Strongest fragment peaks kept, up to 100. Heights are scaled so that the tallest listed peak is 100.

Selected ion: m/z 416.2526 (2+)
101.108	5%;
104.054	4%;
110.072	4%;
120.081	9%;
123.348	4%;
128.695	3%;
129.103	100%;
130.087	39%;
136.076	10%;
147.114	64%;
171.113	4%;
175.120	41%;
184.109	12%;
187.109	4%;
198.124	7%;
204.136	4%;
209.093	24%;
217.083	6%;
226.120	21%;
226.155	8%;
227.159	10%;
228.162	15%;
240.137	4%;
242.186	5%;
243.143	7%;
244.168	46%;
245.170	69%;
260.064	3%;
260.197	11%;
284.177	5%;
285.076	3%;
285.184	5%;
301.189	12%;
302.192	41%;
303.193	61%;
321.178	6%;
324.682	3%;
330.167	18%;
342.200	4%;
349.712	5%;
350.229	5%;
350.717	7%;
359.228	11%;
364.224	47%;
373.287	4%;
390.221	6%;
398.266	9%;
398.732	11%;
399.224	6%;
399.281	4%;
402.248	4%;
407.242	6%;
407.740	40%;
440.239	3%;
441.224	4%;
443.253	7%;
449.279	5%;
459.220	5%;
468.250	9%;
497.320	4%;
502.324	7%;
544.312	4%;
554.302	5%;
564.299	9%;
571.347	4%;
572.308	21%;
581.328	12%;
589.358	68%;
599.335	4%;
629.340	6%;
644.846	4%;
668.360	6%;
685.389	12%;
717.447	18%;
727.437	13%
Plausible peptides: {"NKSELIK": "very strong"}
Modifications: none; Calculated monoisotopic mass: 830.4862 Da; From protein: Integration host factor subunit beta (C3Y92_12065, A0A4P6HLN4); Position in protein: 2-8; Precursor neutral mass: 830.491 Da; Order taken from the database: none
Fragment ions: 147.114: y1 | 260.197: y2 | 373.287: y3 | 502.324: y4 | 589.358: y5 | 717.447: y6 | 359.228: y6 2+ | 243.143: b2 | 459.220: b4 | 572.308: b5 | 685.389: b6 | 129.103: y1-H2O | 130.087: y1-NH3 | 242.186: y2-H2O | 571.347: y5-H2O | 350.229: y6-H2O 2+ | 350.717: y6-NH3 2+ | 226.120: b2-NH3 | 554.302: b5-H2O | 668.360: b6-NH3 | 544.312: a5 | 407.242: prec-H2O 2+ | 407.740: prec-NH3 2+ | 330.167: SEL internal | 443.253: SELI internal | 101.108: imm K

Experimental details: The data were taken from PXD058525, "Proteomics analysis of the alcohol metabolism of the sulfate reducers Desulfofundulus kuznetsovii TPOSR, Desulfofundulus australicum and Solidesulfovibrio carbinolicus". Recorded for this sample: material: cells; genotype: wild type; treatment: electron donor: methanol; dose: 20 mM; medium: sulfate basal medium with cobalt and vitamin B12; time: mid-exponential phase. The proteins had been digested by trypsin. Acquired on Orbitrap Exploris 480 with HCD.